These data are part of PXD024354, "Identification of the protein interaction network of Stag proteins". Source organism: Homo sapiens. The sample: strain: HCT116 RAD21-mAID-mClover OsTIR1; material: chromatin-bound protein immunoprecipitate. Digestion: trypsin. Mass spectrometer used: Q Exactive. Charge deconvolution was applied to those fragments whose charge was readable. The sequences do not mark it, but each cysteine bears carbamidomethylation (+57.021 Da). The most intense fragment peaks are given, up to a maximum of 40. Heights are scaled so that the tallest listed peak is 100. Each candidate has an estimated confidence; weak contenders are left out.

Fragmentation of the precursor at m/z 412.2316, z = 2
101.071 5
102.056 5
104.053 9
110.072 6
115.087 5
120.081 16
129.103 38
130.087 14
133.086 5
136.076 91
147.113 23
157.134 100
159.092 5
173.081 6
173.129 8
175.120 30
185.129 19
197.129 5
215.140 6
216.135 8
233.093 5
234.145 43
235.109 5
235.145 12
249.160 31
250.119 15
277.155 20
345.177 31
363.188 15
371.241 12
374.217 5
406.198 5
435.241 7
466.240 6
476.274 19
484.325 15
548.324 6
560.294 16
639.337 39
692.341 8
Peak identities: {"147.113": "y1 +K", "234.145": "y2 +S", "363.188": "y3 +E", "476.274": "y4 +L", "639.337": "y5 +Y", "185.129": "b2 +AL", "129.103": "y1-H2O", "130.087": "y1-NH3", "216.135": "y2-H2O", "345.177": "y3-H2O", "157.134": "a2", "249.160": "int(LY-CO)", "277.155": "int(LY)", "406.198": "int(YLE)", "102.056": "E immonium", "136.076": "Y immonium"}
Assignment: ALYLESK
Confidence: high
Other possibilities: none found
PTMs: none | Precursor error: -0.1 ppm | Explained intensity: 70% | Observed mass: 822.449 Da